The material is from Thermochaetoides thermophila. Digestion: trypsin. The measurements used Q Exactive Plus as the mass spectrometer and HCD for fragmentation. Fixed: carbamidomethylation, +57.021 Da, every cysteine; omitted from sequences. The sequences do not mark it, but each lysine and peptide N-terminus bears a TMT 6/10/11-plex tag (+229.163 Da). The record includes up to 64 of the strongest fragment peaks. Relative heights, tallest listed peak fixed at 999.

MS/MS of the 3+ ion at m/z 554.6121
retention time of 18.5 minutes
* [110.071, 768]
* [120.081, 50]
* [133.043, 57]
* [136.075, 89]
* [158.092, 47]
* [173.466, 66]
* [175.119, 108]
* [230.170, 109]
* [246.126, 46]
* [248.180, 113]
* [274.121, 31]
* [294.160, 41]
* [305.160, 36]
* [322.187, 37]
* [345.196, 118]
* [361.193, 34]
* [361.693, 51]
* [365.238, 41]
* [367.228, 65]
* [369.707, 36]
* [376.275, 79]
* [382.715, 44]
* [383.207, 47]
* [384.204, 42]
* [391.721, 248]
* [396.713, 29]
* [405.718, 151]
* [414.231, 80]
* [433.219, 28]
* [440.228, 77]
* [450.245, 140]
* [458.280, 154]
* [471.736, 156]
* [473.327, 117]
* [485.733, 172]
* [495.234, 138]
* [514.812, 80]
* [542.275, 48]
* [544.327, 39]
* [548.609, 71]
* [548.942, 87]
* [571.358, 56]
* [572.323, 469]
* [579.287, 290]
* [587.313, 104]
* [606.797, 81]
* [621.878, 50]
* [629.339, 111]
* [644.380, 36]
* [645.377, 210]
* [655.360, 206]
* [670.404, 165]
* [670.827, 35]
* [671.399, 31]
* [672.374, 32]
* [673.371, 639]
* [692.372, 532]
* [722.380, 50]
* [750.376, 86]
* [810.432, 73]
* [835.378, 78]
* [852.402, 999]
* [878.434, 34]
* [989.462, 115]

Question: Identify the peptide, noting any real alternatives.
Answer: DINTHCLEQFR
Match probability: 99%

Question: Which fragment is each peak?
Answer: imm H (110.071), imm F (120.081), imm C(cam) (133.043), y1-NH3 (158.092), y1 (175.119), intact tag (230.170), internal CL-CO (246.126), internal CL (274.121), y2-NH3 (305.160), y2 (322.187), b1 (345.196), b5-H2O(2+) (396.713), b5(2+) (405.718), y3-NH3 (433.219), y3 (450.245), b2 (458.280), b6(2+) (485.733), y7(2+) (495.234), b7(2+) (542.275), a3 (544.327), parent-H2O(3+) (548.609), parent-NH3(3+) (548.942), b3 (572.323), y4 (579.287), b8(2+) (606.797), a4 (645.377), b4-H2O (655.360), b9(2+) (670.827), b4 (673.371), y5 (692.372), b5 (810.432), y6-NH3 (835.378), y6 (852.402), y7 (989.462)